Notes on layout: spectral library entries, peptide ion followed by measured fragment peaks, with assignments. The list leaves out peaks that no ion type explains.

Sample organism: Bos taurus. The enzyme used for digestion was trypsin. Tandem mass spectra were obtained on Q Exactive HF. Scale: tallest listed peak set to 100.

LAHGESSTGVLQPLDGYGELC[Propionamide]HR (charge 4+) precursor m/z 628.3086
175.119 11 y(1)
183.149 24 int. PL-CO
211.143 9 int. PL
242.149 19 int. LQ
312.177 7 y(2)
322.186 4 b(3)
326.171 15 int. PLD
383.190 4 int. PLDG
411.690 4 b(9)-H2O 2+
444.212 8 y(11) 3+
444.545 9 y(11) 3+ M+1
486.222 12 y(3)
503.230 15 y(8) 2+
508.249 4 b(5)
560.743 15 y(9) 2+
582.286 5 y(4)-NH3
595.283 5 b(6)
599.310 13 y(4)
617.282 13 y(10) 2+
656.809 8 y(11)-H2O 2+
657.300 6 y(11)-NH3 2+
665.812 100 y(11) 2+
720.836 27 y(12)-H2O 2+
721.332 44 y(12)-NH3 2+
728.344 7 y(5)
765.359 6 b(8)-H2O
785.370 37 y(6)
822.372 17 b(9)-H2O
840.384 40 b(9)
911.458 11 a(10)
921.434 6 b(10)-H2O
939.452 52 b(10)
948.432 9 y(7)
1005.458 24 y(8)
1052.538 12 b(11)
1120.480 26 y(9)
1233.562 8 y(10)
1330.621 11 y(11)
Chance of being right: 99%

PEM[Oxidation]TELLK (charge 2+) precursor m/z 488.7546
70.066 100 P immonium
84.045 1 E-H2O immonium
84.081 11 K-NH3 immonium
86.097 40 L/I immonium
101.108 1 K immonium
102.055 1 E immonium
129.102 21 y(1)-H2O
130.086 20 y(1)-NH3
147.113 40 y(1)
199.108 29 a(2)
227.103 24 b(2)
242.185 2 y(2)-H2O
249.090 2 int. M[Oxidation]T
259.074 1 int. EM[Oxidation]-H2O
260.197 12 y(2)
277.084 1 int. EM[Oxidation]
310.140 2 b(3)-CH4SO
344.181 3 int. TEL
360.123 2 int. EM[Oxidation]T-H2O
373.280 7 y(3)
374.138 10 b(3)
378.132 3 int. EM[Oxidation]T
456.755 29 prec-CH4SO 2+
457.176 2 b(4)-H2O
475.184 3 b(4)
479.750 4 prec-H2O 2+
491.216 4 int. M[Oxidation]TEL
502.322 2 y(4)
507.173 1 int. EM[Oxidation]TE
576.236 2 a(5)
586.213 3 b(5)-H2O
603.370 6 y(5)
604.226 11 b(5)
653.312 4 b(6)-CH4SO
686.407 14 y(6)-CH4SO
689.315 3 a(6)
699.301 4 b(6)-H2O
717.313 8 b(6)
750.406 13 y(6)
802.396 2 a(7)
815.448 11 y(7)-CH4SO
830.392 1 b(7)
861.438 2 y(7)-H2O
879.447 13 y(7)
Chance of being right: 99%